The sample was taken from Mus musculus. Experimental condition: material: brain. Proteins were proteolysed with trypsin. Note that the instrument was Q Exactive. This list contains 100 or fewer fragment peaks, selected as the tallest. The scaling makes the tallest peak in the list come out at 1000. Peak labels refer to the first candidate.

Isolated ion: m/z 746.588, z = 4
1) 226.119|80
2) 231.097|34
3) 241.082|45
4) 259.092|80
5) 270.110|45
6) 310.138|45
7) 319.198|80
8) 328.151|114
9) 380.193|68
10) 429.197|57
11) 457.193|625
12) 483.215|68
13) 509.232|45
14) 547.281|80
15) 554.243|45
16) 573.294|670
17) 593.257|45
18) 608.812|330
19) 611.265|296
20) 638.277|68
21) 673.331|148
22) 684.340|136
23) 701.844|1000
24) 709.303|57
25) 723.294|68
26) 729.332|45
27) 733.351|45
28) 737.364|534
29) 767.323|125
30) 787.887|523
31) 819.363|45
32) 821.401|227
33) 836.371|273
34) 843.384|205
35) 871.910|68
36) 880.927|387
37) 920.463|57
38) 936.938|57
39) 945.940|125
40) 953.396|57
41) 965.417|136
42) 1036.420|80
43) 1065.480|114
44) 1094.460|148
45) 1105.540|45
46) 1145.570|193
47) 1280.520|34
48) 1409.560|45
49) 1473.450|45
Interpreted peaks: 226.12: int(PQ) | 231.10: int(TE) | 241.08: int(EE-H2O) | 259.09: int(EE) | 310.14: b3-H2O | 328.15: b3 | 380.19: int(PGPQ) | 429.20: a4 | 457.19: b4 | 509.23: int(PGPQE) | 547.28: y5 | 554.24: b5 | 573.29: y10++ | 593.26: b6-H2O | 608.81: y11++ | 611.27: b6 | 638.28: int(PGPQEE) | 673.33: y12++ | 684.34: y6 | 701.84: y13++ | 737.36: y14++ | 787.89: y15++ | 819.36: b8-NH3 | 821.40: y7 | 836.37: b8 | 871.91: y17-H2O++ | 880.93: y17++ | 920.46: y8 | 936.94: y18-NH3++ | 965.42: b9 | 1065.48: y20-H2O++ | 1094.46: b10 | 1145.57: y10 | 1280.52: b12 | 1409.56: b13
Proposed peptide: PTEEPGPQEEEGETAGEAPQVHHAATER, probability 0.99
PTMs: none | Theoretical neutral mass: 2982.3228 Da | Cleavages seen: 19 of 27 | Measured neutral mass: 2982.323 Da | Residues the ladder does not order: P1-E3, P7-Q8, P19-Q20, A24-R28